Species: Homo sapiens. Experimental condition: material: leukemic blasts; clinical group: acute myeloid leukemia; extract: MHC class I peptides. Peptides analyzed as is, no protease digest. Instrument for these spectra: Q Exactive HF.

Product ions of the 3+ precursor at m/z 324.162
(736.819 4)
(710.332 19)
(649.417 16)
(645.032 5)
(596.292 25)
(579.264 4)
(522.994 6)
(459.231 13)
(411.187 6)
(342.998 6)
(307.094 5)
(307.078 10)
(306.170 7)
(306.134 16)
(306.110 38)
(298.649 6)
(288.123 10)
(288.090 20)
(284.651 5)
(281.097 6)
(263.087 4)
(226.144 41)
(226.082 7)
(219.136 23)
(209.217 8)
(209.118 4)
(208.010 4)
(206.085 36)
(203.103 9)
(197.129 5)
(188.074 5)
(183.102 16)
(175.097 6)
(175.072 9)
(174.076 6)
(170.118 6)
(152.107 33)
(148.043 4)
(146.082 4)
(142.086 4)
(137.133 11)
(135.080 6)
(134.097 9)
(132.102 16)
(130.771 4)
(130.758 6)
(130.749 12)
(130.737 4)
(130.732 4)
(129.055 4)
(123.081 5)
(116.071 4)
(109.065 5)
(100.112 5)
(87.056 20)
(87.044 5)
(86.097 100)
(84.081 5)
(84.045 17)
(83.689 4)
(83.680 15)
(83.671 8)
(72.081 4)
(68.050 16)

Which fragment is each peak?
132.10 (y1), 459.23 (b4), 596.29 (b5), 298.65 (b5²⁺), 710.33 (b6), 579.26 (b5-NH3), 411.19 (b7-H2O²⁺), 87.06 (a1), 84.05 (immonium E-H2O), 86.10 (immonium L/I)

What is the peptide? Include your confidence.
  NRSTHNEL | high, 95%

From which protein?
Max-interacting protein 1 (MXI1, P50539), residues 68 to 75.

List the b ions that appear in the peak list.
b4, b5 and b6.

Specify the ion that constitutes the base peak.
Assignment for m/z 86.097: immonium L/I, i.e. the immonium ion of leucine or isoleucine.